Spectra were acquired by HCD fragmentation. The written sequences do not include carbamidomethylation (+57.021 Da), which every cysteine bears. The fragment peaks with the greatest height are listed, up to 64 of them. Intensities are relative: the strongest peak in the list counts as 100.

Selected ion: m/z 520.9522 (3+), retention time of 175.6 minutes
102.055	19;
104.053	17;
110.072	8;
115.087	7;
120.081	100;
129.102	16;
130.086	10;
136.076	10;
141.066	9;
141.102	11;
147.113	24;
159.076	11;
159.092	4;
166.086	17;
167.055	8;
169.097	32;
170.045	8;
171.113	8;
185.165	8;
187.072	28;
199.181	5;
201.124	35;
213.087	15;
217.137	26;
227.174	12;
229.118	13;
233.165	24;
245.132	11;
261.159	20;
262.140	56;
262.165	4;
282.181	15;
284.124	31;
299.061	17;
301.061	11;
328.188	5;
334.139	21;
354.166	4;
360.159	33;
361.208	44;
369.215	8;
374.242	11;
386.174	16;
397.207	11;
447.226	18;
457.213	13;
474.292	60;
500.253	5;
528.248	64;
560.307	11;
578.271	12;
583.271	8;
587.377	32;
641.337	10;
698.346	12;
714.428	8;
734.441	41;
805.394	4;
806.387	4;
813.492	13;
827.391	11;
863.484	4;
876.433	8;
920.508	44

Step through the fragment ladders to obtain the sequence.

From precursor m/z 520.9522 and charge 3+, the neutral mass comes to 1559.835 Da.

y series from the C-terminal end, starting value H2O + H+ (19.018):
y1 147.113: +128.095 = K
y2 262.140: +115.027 = D
y3 361.208: +99.068 = V
y4 474.292: +113.084 = L/I
y5 587.377: +113.085 = L/I
y6 734.441: +147.064 = F
y7 863.484: +129.043 = E
y8 920.508: +57.024 = G
Gap from the last y ion to MH+: 640.33 = a gap, left open

b-ion series, N-terminus onward, starting at 1.007 (a proton):
b2 245.132: +244.125 = a gap that fits F + P, or L/I + M (order open)
b3 360.159: +115.027 = D
b4 457.213: +97.054 = P
b5 528.248: +71.035 = A
b6 641.337: +113.089 = L/I
b7 698.346: +57.009 = G
b8 827.391: +129.045 = E

From these steps alone: [244.125]DPALGEFLLVDK. Each L may be isoleucine.

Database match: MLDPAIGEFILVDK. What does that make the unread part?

Gap 244.125 -> ML (244.125)
The whole peptide comes to 1559.827 Da, against 1559.835 measured.

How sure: 99%
Annotation: imm E = 102.06; imm M = 104.05; imm F = 120.08; y1-H2O = 129.10; y1-NH3 = 130.09; PA-CO internal = 141.10; y1 = 147.11; GE-CO internal = 159.08; PA internal = 169.10; IG internal = 171.11; GE internal = 187.07; IL-CO internal = 199.18; LD-CO internal = 201.12; DP internal = 213.09; a2 = 217.14; IL internal = 227.17; LD internal = 229.12; FI-CO internal = 233.17; b2 = 245.13; FI internal = 261.16; y2 = 262.14; PAI internal = 282.18; DPA internal = 284.12; LVD internal = 328.19; GEF internal = 334.14; b3 = 360.16; y3 = 361.21; FIL internal = 374.24; LDPA internal = 397.21; IGEF internal = 447.23; b4 = 457.21; y4 = 474.29; a5 = 500.25; b5 = 528.25; y5 = 587.38; b6 = 641.34; b7 = 698.35; y6 = 734.44; b8 = 827.39; y7 = 863.48; y8 = 920.51